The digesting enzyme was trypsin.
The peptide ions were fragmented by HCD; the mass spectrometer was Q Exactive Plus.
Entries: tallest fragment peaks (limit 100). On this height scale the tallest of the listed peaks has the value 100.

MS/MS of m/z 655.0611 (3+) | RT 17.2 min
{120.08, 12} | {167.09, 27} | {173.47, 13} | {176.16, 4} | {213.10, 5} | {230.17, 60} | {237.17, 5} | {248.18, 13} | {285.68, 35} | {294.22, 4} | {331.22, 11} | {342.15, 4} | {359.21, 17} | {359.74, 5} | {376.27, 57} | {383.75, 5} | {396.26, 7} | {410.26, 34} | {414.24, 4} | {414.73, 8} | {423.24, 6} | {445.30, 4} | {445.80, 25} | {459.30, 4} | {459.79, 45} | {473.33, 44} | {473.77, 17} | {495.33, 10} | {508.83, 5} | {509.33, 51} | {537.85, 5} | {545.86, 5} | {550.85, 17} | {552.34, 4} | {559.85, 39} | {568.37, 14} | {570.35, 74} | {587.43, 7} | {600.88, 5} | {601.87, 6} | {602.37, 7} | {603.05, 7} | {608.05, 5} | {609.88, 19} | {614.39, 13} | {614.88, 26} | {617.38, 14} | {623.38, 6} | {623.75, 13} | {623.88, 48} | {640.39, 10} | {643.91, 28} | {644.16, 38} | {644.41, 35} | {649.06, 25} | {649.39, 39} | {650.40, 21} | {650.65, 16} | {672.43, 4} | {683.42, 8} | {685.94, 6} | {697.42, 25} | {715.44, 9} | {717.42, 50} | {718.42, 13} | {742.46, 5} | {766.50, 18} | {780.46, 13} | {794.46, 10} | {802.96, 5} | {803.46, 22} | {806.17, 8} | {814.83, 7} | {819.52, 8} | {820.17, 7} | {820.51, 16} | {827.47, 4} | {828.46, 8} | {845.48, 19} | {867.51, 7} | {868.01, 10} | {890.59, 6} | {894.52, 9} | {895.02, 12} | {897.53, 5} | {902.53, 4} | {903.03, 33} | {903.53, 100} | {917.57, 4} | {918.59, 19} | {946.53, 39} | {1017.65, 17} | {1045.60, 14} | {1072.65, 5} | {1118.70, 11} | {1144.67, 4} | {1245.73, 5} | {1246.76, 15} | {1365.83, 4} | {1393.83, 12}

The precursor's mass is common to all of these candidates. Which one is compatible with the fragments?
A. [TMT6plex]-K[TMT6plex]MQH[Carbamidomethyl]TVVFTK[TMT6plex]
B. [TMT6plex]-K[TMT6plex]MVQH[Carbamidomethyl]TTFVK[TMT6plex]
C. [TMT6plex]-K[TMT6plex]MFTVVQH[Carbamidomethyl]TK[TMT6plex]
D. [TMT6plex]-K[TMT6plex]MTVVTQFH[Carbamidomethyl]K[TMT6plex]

[TMT6plex]-K[TMT6plex]MTVVTQFH[Carbamidomethyl]K[TMT6plex], choice D.

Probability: 90%
Peak annotations:
mz,ion
120.08,immonium F
230.17,tag ion
285.68,y2++
294.22,b1++
342.15,internal FH[Carbamidomethyl]
359.21,y3++
359.74,b2++
376.27,y1
410.26,b3++
414.73,y4-NH3++
423.24,y4++
459.79,b4++
473.77,y5++
509.33,b5++
550.85,b6-H2O++
552.34,y2-H2O
559.85,b6++
570.35,y2
587.43,b1
614.88,b7-H2O++
623.88,b7++
649.06,precursor-H2O+++
649.39,precursor-NH3+++
697.42,b8++
717.42,y3
794.46,b9++
819.52,b3
827.47,y4-H2O
828.46,y4-NH3
845.48,y4
890.59,a4
918.59,b4
946.53,y5
1017.65,b5
1045.60,y6
1118.70,b6
1144.67,y7
1246.76,b7
1365.83,a8
1393.83,b8